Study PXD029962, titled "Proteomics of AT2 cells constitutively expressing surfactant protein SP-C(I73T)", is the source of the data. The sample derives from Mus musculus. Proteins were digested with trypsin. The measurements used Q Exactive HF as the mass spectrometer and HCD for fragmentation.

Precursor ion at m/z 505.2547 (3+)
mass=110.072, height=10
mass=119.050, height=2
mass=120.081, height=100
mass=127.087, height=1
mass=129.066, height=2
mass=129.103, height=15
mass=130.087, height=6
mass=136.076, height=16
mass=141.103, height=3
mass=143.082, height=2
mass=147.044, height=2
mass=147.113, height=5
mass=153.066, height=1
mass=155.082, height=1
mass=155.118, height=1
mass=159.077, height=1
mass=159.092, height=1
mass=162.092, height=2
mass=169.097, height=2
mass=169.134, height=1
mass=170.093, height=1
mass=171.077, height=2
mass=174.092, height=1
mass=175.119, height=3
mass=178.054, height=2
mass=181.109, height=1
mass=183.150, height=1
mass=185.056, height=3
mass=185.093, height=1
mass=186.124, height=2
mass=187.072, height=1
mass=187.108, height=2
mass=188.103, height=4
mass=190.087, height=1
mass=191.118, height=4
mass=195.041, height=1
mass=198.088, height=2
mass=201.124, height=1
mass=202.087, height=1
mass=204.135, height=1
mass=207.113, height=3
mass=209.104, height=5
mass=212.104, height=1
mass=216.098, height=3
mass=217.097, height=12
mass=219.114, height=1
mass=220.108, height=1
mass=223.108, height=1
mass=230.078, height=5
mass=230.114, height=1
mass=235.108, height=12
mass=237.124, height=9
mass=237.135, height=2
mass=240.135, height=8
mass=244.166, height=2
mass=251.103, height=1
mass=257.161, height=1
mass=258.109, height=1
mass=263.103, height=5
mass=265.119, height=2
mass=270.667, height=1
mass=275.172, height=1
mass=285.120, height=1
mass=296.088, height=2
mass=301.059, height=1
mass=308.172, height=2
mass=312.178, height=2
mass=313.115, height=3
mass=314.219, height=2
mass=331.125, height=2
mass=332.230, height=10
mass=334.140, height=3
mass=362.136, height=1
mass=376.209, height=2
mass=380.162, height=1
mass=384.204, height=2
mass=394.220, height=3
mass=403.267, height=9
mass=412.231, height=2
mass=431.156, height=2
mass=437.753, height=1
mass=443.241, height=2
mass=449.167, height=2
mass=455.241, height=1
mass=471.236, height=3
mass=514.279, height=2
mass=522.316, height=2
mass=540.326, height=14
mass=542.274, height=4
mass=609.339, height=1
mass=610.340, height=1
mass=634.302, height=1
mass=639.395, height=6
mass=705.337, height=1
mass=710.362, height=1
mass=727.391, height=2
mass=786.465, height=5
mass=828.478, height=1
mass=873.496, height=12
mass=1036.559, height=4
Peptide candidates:
- FDNTYSFVHAK[+57.0215]K	medium, 75%
Matched peaks: 110.072 = Imm-H, 120.081 = Imm-F, 129.103 = y1-H2O+, 130.087 = y1-NH3+, 136.076 = Imm-Y, 147.113 = y1+, 181.109 = int(HA-CO), 188.103 = int(NT-CO), 198.088 = int(NT-H2O), 209.104 = int(HA), 216.098 = int(NT), 223.108 = int(YS-CO), 230.078 = int(DN), 235.108 = a2+, 237.124 = int(TY-CO), 237.135 = int(VH), 251.103 = int(YS), 257.161 = int(AK[+57.0215]), 263.103 = b2+, 265.119 = int(TY), 270.667 = y4++, 308.172 = int(VHA), 313.115 = int(DNT-H2O), 314.219 = y2-H2O+, 331.125 = int(DNT), 332.230 = y2+, 384.204 = int(FVH), 394.220 = int(HAK[+57.0215]), 403.267 = y3+, 455.241 = int(FVHA), 471.236 = int(SFVH), 522.316 = y4-H2O+, 540.326 = y4+, 639.395 = y5+, 786.465 = y6+, 873.496 = y7+, 1036.559 = y8+